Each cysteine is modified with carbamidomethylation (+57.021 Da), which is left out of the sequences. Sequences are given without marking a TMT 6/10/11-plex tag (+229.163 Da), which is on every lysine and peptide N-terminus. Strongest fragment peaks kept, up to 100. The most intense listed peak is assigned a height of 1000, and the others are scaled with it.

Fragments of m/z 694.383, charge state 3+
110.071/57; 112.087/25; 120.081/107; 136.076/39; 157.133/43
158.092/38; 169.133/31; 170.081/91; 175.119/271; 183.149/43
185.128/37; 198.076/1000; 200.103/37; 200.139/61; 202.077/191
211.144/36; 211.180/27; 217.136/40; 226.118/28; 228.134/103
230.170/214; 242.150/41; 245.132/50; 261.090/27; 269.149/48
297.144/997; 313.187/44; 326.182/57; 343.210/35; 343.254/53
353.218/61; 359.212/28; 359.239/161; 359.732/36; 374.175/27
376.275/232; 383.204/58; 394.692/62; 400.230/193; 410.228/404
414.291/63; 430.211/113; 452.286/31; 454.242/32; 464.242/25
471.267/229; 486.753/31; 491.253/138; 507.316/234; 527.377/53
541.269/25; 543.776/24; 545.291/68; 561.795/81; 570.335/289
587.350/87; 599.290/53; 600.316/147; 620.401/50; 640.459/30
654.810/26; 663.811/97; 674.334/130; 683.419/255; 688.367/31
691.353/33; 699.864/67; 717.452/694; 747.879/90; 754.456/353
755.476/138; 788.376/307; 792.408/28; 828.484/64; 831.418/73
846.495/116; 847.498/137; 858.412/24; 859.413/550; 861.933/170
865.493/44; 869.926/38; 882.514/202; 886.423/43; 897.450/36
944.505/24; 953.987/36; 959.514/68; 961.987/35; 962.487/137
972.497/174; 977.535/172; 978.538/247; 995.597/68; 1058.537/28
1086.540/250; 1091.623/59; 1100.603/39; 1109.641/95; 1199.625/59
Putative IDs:
  EWENALNLQAIVAGPAR: secure, 99%
Modifications: only the fixed ones
Molecular formula: C90[13C]4H150N25[15N]O27
Calculated monoisotopic mass: 2080.1268 Da
Cleavages seen: 15 of 16
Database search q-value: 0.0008
Protein match: Uncharacterized protein (EU348_06395, A0A411DKH6)
Location: 319-335
Measured neutral mass: 2080.127 Da
Residues whose order the peaks leave open: P15-A16
Annotation:
  175.12 y1
  343.21 y3
  400.23 y4
  471.27 y5
  570.34 y6
  683.42 y7
  754.46 y8
  882.51 y9
  995.60 y10
  1109.64 y11
  359.21 b1
  545.29 b2
  674.33 b3
  788.38 b4
  859.41 b5
  972.50 b6
  1086.54 b7
  1199.63 b8
  158.09 y1-NH3
  326.18 y3-NH3
  383.20 y4-NH3
  454.24 y5-NH3
  865.49 y9-NH3
  831.42 a5
  944.51 a6
  226.12 AGP internal
  228.13 VAG internal
  313.19 LQA internal
  112.09 imm R-NH3
  230.17 whole tag

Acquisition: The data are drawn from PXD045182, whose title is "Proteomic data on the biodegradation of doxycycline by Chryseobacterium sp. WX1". Species: Chryseobacterium sp. P567. Conditions of this sample: strain: WX1; material: cells; time: 24 h; medium: doxycycline degradation medium. Cleaved with trypsin. Acquired on Orbitrap Exploris 480 with HCD.